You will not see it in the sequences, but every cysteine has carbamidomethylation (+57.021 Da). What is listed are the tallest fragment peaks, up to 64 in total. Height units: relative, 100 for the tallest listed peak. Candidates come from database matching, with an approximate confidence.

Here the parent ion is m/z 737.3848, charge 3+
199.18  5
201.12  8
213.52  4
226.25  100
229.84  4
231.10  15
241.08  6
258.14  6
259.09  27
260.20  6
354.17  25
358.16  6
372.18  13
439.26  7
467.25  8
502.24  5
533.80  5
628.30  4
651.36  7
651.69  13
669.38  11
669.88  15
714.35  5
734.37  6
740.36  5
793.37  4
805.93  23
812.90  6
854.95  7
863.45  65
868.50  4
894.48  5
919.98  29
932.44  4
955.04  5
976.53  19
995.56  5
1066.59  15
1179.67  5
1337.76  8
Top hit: EELIDCLGTIAQSGTSKFLK (90%)
Precursor mass error: +1.1 ppm
Share of listed intensity explained: 64%
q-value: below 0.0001
Peak annotations: 231.10 (a2), 241.08 (b2-H2O), 259.09 (b2), 260.20 (y2), 354.17 (b3-H2O), 372.18 (b3), 467.25 (b4-H2O), 502.24 (int. LIDC), 533.80 (y10++), 651.36 (y18+++), 651.69 (y18+++ 13C), 669.38 (y13++), 669.88 (y13++ 13C), 805.93 (y15++), 854.95 (y16-NH3++), 863.45 (y16++), 919.98 (y17++), 976.53 (y18++), 995.56 (y9), 1066.59 (y10), 1179.67 (y11), 1337.76 (y13)

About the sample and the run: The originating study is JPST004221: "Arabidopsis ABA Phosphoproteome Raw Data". The specimen is from Arabidopsis thaliana. Recorded for this sample: strain: Col-0; genotype: wild type; material: shoot; treatment: abscisic acid (ABA); dose: 50 µM; time: 90 min; extract: phosphopeptide enrichment (HAMMOC). The digesting enzyme was trypsin. Tandem mass spectra were obtained on Q Exactive by means of HCD fragmentation.